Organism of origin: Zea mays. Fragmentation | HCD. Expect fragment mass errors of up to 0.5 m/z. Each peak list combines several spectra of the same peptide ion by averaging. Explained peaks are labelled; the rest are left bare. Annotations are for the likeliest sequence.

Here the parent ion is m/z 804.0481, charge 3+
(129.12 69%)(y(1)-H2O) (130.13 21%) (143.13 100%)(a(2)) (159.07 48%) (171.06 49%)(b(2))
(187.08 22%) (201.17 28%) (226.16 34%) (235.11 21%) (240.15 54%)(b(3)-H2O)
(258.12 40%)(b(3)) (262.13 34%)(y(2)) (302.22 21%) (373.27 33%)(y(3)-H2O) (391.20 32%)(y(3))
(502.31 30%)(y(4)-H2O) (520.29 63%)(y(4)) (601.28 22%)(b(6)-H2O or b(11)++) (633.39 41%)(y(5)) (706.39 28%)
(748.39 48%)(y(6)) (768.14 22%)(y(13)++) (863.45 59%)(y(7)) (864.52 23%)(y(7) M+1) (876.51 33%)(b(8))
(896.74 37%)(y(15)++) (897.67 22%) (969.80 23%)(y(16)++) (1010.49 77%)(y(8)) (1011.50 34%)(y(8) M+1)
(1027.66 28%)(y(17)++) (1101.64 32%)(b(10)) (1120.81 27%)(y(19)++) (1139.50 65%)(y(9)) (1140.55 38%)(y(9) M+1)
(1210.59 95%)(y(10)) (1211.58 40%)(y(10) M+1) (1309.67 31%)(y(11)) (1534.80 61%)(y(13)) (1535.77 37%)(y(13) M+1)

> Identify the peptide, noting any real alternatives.
- GLSVDFKEPQVAEFDDLEEDK (high, 99%)

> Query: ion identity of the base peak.
m/z 143.13 is identified as a(2), representing the first 2 residues (GL), charge 1+, minus CO.

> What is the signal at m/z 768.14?
At m/z 768.14: y(13)++, corresponding to the last 13 residues (PQVAEFDDLEEDK), charge 2+.